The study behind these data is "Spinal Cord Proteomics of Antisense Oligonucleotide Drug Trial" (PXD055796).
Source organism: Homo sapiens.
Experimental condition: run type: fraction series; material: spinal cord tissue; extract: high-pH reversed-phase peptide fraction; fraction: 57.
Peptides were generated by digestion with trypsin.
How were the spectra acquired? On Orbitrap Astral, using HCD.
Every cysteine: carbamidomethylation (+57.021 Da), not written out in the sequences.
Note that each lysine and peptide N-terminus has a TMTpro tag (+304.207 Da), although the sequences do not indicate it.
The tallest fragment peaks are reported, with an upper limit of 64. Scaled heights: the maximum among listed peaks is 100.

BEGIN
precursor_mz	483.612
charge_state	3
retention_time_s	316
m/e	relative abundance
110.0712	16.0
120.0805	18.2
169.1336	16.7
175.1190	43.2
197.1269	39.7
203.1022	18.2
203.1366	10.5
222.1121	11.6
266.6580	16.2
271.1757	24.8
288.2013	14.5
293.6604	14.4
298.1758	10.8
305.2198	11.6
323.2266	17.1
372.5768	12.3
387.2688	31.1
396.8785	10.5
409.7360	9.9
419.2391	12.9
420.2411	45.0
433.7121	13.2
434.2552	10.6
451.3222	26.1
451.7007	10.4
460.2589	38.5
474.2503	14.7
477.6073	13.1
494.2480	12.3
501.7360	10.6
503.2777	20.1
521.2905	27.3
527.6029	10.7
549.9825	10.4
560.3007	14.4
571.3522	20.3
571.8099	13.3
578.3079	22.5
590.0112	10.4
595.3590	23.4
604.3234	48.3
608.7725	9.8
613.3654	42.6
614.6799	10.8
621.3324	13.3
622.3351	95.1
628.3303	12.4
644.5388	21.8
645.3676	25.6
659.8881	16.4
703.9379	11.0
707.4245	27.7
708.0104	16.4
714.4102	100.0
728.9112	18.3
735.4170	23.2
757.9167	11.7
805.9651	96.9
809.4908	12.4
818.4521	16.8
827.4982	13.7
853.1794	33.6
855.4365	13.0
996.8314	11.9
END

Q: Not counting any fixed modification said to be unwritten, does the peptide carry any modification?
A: No, none to report.

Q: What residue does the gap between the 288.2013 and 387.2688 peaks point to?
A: That is a gap of 99.0675, so it matches valine (V) (residue mass 99.0684).

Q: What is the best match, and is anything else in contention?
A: DTTLTEPVIR (99%)

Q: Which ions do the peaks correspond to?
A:
175.1190 → y1
288.2013 → y2
387.2688 → y3
613.3654 → y5
714.4102 → y6
827.4982 → y7
420.2411 → b1
521.2905 → b2
622.3351 → b3
735.4170 → b4
271.1757 → y2-NH3
595.3590 → y5-H2O
809.4908 → y7-H2O
503.2777 → b2-H2O
604.3234 → b3-H2O
818.4521 → b5-H2O
707.4245 → a4
477.6073 → p-H2O 3+
169.1336 → internal PV-CO
197.1269 → internal PV
203.1022 → internal TT

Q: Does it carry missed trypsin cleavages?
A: Zero missed sites.

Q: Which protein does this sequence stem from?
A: Serine/threonine-protein phosphatase 2A 56 kDa regulatory subunit alpha isoform (PPP2R5A, Q15172), residues 303 to 312.

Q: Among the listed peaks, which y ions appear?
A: y1, y2, y3, y5, y6 and y7.

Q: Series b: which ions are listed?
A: b1, b2, b3 and b4.